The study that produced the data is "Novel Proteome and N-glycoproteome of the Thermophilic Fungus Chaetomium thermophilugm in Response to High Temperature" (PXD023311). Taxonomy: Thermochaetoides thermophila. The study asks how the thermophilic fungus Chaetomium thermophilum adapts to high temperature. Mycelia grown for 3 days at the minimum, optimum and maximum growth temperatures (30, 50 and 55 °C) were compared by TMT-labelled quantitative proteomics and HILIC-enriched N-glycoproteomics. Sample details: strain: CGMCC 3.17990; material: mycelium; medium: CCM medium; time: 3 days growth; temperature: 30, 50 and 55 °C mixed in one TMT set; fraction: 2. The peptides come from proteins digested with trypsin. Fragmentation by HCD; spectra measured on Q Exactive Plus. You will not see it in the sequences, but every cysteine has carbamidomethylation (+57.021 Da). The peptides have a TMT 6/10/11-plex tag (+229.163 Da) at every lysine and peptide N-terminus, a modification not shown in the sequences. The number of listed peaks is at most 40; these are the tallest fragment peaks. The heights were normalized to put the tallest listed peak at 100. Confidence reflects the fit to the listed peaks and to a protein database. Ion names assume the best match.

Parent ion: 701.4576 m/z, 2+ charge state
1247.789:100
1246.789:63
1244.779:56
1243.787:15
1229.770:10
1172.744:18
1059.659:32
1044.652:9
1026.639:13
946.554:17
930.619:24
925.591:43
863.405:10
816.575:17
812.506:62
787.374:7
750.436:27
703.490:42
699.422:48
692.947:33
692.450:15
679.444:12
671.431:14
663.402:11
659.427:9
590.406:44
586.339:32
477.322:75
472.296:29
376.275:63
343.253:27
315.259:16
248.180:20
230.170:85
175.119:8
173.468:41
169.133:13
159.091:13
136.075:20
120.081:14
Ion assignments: 230.17 whole tag | 315.26 a1 | 343.25 b1 | 376.28 y1 | 472.30 b2 | 477.32 y2 | 586.34 b3 | 590.41 y3 | 671.43 a4 | 692.45 precursor-H2O 2+ | 692.95 precursor-NH3 2+ | 699.42 b4 | 703.49 y4 | 812.51 b5 | 816.58 y5 | 925.59 b6 | 930.62 y6 | 1026.64 b7 | 1059.66 y7
Best candidate: LENLLITK
Match confidence: 0.99
Modified residues: only the fixed ones | Precursor error: -0.1 ppm | Share of listed intensity explained: 59% | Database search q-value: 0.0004 | From protein: Protein kinase domain-containing protein (CTHT_0011720, G0S0Y9) | Protein positions: 488-495 | Observed mass: 1400.901 Da